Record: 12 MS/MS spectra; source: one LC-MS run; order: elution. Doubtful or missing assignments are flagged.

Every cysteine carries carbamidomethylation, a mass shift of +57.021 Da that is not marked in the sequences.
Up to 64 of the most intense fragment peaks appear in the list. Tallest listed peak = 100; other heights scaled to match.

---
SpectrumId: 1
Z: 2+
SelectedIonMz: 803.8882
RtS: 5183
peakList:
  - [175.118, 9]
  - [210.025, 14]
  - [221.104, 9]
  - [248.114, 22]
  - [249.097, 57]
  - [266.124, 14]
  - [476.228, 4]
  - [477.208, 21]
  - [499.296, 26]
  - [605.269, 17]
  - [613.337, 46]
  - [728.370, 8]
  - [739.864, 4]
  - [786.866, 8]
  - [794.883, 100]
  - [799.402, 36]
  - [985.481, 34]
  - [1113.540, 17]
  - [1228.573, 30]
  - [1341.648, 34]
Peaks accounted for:
- 794.883: precursor-H2O++
- 249.097: b2-NH3
- 613.337: y5
- 799.402: y7
- 985.481: y8
- 1341.648: y11
- 1228.573: y10
- 499.296: y4
- 248.114: b2-H2O
- 477.208: b4-NH3
- 1113.540: y9
- 605.269: b5-NH3
- 266.124: b2
- 175.118: y1
- 728.370: y6
- 476.228: b4-H2O
- 739.864: y12++
Possible peptides:
1. QHLDQWADNPQVR (very high, 99%)
Mods: none
Monoisotopic mass: 1605.7648 Da
Precursor mass error: -1.8 ppm
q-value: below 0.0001
Protein: 3-hydroxyisobutyryl-CoA hydrolase (PP_3491, Q88H70)
Residues the ladder does not order: P10-V12

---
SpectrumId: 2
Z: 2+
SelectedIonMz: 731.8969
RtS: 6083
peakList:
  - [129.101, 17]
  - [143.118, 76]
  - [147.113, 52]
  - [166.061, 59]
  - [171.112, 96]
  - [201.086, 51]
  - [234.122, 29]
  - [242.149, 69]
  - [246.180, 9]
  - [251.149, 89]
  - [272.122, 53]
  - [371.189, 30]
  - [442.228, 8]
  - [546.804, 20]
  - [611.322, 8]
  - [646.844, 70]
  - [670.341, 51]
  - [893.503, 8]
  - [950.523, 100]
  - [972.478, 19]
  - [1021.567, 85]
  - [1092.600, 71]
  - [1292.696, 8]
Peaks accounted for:
- 950.523: y9
- 171.112: b2
- 1021.567: y10
- 143.118: a2
- 1092.600: y11
- 646.844: y13++
- 242.149: b3
- 272.122: internal AEA
- 147.113: y1
- 201.086: internal AE
- 371.189: b4
- 546.804: y11++
- 972.478: b11-NH3
- 129.101: y1-H2O
- 246.180: y2
- 611.322: y12++
- 442.228: b5
- 1292.696: y13
- 893.503: y8
Possible peptides:
1. AVAEAAGGSFKDIVK (very high, 99%)
Mods: none
Monoisotopic mass: 1461.7827 Da
Precursor mass error: -2.4 ppm
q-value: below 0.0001
Protein: Aminoacrylate/iminopropionate hydrolase/deaminase (ridA, Q88C80)
Residues the ladder does not order: A1-V2, G8-I13

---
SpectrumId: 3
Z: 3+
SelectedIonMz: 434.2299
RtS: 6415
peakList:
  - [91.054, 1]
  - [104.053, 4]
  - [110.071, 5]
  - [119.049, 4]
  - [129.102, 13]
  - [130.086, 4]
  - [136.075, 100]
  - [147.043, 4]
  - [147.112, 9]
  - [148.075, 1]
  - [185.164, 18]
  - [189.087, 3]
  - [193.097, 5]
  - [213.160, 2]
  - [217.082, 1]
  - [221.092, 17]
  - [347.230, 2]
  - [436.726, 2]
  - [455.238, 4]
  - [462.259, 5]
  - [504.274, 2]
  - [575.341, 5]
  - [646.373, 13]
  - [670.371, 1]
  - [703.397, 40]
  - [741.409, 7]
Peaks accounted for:
- 185.164: a2
- 129.102: y1-H2O
- 147.112: y1
- 741.409: y7
- 110.071: imm H
- 104.053: imm M
- 130.086: y1-NH3
- 436.726: y8++
- 213.160: b2
- 670.371: y6
Possible peptides:
1. LVDTMAAHMALK (high, 90%)
Mods: none
Monoisotopic mass: 1299.6679 Da
Precursor mass error: -0.0 ppm
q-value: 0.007
Protein: Lon protease (lon-II, Q88KI8)
Residues the ladder does not order: L1-V2, D3-T4, A7-L11

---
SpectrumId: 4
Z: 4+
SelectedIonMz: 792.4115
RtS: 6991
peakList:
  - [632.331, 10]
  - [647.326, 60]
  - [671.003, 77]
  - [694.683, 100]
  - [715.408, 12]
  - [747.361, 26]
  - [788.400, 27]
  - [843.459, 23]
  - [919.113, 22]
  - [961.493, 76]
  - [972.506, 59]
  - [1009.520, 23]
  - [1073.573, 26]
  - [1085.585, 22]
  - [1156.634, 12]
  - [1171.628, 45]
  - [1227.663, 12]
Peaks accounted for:
- 694.683: b19+++
- 671.003: b18+++
- 647.326: b17+++
- 972.506: y8
- 788.400: b14++
- 843.459: y7
- 919.113: y24+++
- 1085.585: y9
- 715.408: y6
- 1227.663: y11
- 1156.634: y10
Possible peptides:
1. LGIKPEAREEHADEVHQAAIEQALVEQR (high, 90%)
Mods: none
Monoisotopic mass: 3165.6167 Da
Precursor mass error: +0.1 ppm
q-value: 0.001
Protein: Biotin synthase (bioB, Q88QX2)
Residues the ladder does not order: L1-K4, P5-E14, V15-Q17, A23-R28

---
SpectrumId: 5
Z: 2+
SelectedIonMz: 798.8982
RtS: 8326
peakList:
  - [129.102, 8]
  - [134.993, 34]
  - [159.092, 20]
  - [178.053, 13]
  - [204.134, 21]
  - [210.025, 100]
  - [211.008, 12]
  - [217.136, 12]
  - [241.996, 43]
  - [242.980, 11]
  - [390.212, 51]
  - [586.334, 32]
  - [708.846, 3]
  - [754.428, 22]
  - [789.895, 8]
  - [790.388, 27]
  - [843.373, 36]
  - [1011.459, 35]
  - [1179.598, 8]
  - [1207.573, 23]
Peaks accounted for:
- 390.212: y3
- 843.373: b7
- 1011.459: b9
- 586.334: y5
- 790.388: precursor-NH3++
- 1207.573: b11
- 754.428: y7
- 204.134: y2
- 159.092: imm W
- 789.895: precursor-H2O++
- 129.102: y1-H2O
- 1179.598: y11-H2O
Possible peptides:
1. QRDDAAWPAPVWGK (high, 90%)
Mods: none
Monoisotopic mass: 1595.7845 Da
Precursor mass error: -1.6 ppm
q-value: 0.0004
Protein: HIT domain-containing protein (PP_1207, Q88NK0)
Residues the ladder does not order: Q1-W7, P8-A9, P10-V11, G13-K14

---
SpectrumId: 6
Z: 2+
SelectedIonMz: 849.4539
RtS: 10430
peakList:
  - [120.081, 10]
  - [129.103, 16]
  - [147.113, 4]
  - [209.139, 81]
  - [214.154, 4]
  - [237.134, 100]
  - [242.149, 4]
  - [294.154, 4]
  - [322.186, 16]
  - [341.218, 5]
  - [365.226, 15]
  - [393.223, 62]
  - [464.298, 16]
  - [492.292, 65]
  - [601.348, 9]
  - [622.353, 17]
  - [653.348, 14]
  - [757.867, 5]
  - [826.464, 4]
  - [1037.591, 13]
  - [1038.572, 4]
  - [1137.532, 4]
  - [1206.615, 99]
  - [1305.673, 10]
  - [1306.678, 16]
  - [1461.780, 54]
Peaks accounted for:
- 237.134: b2
- 1206.615: y12
- 209.139: a2
- 492.292: b5
- 393.223: b4
- 1461.780: y15
- 622.353: y6
- 1306.678: y13 isotope
- 129.103: y1-H2O
- 464.298: a5
- 365.226: a4
- 653.348: y13++
- 120.081: imm F
- 1305.673: y13
- 294.154: b3
- 147.113: y1
Possible peptides:
1. HVGVVPAMGIDGLSAFK (high, 90%)
Mods: none
Monoisotopic mass: 1696.8971 Da
Precursor mass error: -2.2 ppm
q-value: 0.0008
Protein: UDP-N-acetylmuramate--L-alanyl-gamma-D-glutamyl-meso-2,6-diaminoheptandioate ligase (mpl, Q88QE7)
Residues the ladder does not order: H1-V2, P6-D11, G12-F16

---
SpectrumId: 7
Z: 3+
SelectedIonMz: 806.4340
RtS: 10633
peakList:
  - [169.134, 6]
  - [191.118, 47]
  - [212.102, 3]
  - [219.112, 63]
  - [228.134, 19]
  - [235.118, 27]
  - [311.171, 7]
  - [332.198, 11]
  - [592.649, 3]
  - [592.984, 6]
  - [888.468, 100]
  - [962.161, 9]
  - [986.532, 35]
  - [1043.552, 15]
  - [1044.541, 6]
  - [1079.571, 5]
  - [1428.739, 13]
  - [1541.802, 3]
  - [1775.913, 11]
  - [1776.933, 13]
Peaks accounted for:
- 888.468: y16++
- 219.112: b2
- 191.118: a2
- 986.532: y18++
- 235.118: internal PH
- 228.134: internal IN
- 1043.552: y19++
- 1428.739: y13
- 332.198: b3
- 1775.913: y16
- 311.171: internal NPV
- 1079.571: y10
- 1541.802: y14
- 212.102: internal NP
Possible peptides:
1. AFINPVPHLSYVEGDKGVSFLK (high, 90%)
Mods: none
Monoisotopic mass: 2416.2791 Da
Precursor mass error: +0.5 ppm
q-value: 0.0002
Protein: Probable malate:quinone oxidoreductase 1 (mqo1, Q88PU7)
Residues the ladder does not order: A1-F2, P5-V6, P7-H8, S10-V12, E13-K22

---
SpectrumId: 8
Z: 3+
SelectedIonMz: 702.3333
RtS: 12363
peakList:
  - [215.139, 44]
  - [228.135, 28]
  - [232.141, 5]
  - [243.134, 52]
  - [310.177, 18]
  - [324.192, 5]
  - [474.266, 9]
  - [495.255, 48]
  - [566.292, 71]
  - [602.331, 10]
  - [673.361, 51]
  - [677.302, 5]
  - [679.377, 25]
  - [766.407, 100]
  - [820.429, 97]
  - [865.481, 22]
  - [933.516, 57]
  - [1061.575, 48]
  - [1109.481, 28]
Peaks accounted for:
- 766.407: y7
- 566.292: y5
- 495.255: y4
- 1109.481: b9
- 679.377: y6
- 865.481: y8
- 310.177: y2
- 677.302: b5
Possible peptides:
1. IFCQQMTAEMVSIAGQYK (high, 90%)
Mods: only the fixed ones
Monoisotopic mass: 2103.9792 Da
Precursor mass error: -0.5 ppm
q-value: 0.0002
Protein: Probable septum site-determining protein MinC (minC, Q88M41)
Residues the ladder does not order: I1-Q5, M6-E9, G15-Q16, Y17-K18

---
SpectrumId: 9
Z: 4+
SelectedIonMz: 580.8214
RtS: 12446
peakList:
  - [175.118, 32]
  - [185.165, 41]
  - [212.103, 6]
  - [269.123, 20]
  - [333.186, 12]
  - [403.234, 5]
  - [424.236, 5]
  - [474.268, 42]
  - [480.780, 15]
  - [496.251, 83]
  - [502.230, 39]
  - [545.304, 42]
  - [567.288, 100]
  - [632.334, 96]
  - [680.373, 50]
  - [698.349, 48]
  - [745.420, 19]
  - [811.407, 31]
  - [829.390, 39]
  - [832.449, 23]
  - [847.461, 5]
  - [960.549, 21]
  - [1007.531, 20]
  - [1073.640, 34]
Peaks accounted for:
- 567.288: y11-NH3++
- 632.334: y6
- 474.268: y4
- 545.304: y5
- 1073.640: b9
- 175.118: y1
- 832.449: y8
- 960.549: b8
- 269.123: internal PNG
- 745.420: y7
- 480.780: b8++
- 212.103: internal PN
- 847.461: b7
- 403.234: y3
- 424.236: b7++
Possible peptides:
1. KHELPLELLPNGFSLSAAIDR (very high, 99%)
Mods: none
Monoisotopic mass: 2319.2587 Da
Precursor mass error: -0.9 ppm
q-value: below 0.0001
Protein: Glycosyl transferase (PP_1786, Q88LZ0)
Residues the ladder does not order: K1-E7, P10-F13, I19-D20

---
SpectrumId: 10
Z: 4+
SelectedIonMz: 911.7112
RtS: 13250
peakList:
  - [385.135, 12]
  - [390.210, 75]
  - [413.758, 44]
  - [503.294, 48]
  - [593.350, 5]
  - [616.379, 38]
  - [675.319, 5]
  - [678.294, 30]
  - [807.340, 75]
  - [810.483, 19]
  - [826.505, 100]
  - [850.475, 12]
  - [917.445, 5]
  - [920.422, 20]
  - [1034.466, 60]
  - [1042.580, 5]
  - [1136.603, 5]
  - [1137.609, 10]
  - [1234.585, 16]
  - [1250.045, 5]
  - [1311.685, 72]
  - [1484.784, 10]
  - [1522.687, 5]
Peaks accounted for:
- 807.340: y6
- 390.210: y3
- 1034.466: y8
- 678.294: y5
- 920.422: y7
- 1234.585: y10
- 1484.784: b16
- 1522.687: y13
Possible peptides:
1. GKWVLTAGLGGMGGAQPLAATLAGACSLNIECQQSR (low, 60%)
2. anything else (low, 40%)

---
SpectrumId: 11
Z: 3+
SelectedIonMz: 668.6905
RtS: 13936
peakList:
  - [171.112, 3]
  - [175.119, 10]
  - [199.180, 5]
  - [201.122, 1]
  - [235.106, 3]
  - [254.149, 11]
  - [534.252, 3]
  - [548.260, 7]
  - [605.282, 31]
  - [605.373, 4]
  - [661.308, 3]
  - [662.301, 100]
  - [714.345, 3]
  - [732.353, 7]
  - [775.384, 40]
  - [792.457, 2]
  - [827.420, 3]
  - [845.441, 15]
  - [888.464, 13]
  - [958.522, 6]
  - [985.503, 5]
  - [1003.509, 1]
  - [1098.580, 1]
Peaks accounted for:
- 662.301: y8
- 775.384: y9
- 605.282: y7
- 888.464: y10
- 254.149: b3-H2O
- 175.119: y1
- 548.260: y6
- 985.503: b10-H2O
- 171.112: internal IG
- 235.106: internal SF
- 1003.509: b10
- 1098.580: b11-H2O
- 201.122: internal SI
Possible peptides:
1. ASIPTISFDAIIIGGGGAGMR (high, 90%)
Mods: none
Monoisotopic mass: 2003.0510 Da
Precursor mass error: -0.7 ppm
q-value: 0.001
Protein: Succinate dehydrogenase flavoprotein subunit (sdhA, Q88FA7)
Residues the ladder does not order: A1-A10, G16-M20

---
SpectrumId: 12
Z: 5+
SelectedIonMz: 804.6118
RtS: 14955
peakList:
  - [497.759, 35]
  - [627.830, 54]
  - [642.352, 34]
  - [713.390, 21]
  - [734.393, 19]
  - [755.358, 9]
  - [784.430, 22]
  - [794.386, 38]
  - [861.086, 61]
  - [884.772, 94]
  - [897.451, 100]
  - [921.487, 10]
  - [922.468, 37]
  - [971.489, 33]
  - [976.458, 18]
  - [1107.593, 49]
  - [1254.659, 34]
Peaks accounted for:
- 897.451: b8
- 884.772: y25+++
- 861.086: y24+++
- 627.830: b11++
- 1107.593: b10
- 794.386: y22+++
- 922.468: y26+++
- 497.759: b9++
- 642.352: y6
- 1254.659: b11
- 971.489: y27+++
- 784.430: y8
- 713.390: y7
- 734.393: b7
- 976.458: y18++
- 921.487: y9
- 755.358: y14++
Possible peptides:
1. NIGQHALYPLFIASLAETKLDDVAEECVHAAPADLAR (high, 90%)
Mods: only the fixed ones
Monoisotopic mass: 4018.0259 Da
Precursor mass error: -0.8 ppm
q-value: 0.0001
Protein: NADH-quinone oxidoreductase subunit G (nuoG, Q88FH2)
Residues the ladder does not order: N1-L7, S14-L15, A16-K19, L20-V23, A24-V28, P32-R37

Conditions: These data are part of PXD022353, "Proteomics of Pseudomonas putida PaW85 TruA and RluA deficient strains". Taxonomy: Pseudomonas putida KT2440. The study asks how loss of the tRNA pseudouridine synthases TruA or RluA changes the proteome of Pseudomonas putida, in relation to an elevated mutation frequency. Wild-type, truA deletion and rluA deletion strains were grown in three independent cultures each to mid-log phase and compared by label-free whole-cell proteomics. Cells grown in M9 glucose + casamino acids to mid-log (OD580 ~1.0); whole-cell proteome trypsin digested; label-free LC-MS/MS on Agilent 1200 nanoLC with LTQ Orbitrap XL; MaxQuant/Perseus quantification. Recorded for this sample: strain: PaW85 (KT2440 isogenic); material: whole cells; genotype: wild type; medium: M9 glucose + casamino acids; time: mid-log phase. Protease: trypsin. The peptides were measured on LTQ Orbitrap XL.